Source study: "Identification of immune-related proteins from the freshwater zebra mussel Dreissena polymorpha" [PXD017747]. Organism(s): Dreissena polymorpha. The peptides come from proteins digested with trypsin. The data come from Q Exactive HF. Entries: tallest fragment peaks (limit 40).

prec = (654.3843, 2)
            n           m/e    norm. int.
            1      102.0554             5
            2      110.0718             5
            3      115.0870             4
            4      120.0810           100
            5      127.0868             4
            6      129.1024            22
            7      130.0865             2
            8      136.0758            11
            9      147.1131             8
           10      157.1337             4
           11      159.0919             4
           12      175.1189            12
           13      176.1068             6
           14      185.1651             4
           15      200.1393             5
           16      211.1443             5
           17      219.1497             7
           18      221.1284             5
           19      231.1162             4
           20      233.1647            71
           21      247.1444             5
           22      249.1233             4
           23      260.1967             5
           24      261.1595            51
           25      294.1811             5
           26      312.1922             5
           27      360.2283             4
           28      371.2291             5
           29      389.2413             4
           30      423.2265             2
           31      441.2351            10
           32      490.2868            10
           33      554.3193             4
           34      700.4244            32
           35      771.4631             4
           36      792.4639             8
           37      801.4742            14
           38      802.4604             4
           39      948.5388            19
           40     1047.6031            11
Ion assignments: 147.11: y1, 260.20: y2, 389.24: y3, 490.29: y4, 700.42: y6, 801.47: y7, 948.54: y8, 1047.60: y9, 261.16: b2, 360.23: b3, 129.10: y1-18, 130.09: y1-17, 371.23: y3-18, 233.16: a2, 211.14: int(PL), 219.15: int(VF-28), 221.13: int(FT-28), 247.14: int(VF), 249.12: int(FT), 294.18: int(TPL-18), 312.19: int(TPL), 441.24: int(PLTE), 554.32: int(PLTEL), 102.06: immonium E, 120.08: immonium F
Candidates, best first: {"FLVFTPLTELK": "firm"}
Formula: C65H102N12O16
Calculated monoisotopic mass: 1306.7537 Da
Mass error: +0.3 ppm
Explained intensity: 84%
Cleavages seen: 8 of 10
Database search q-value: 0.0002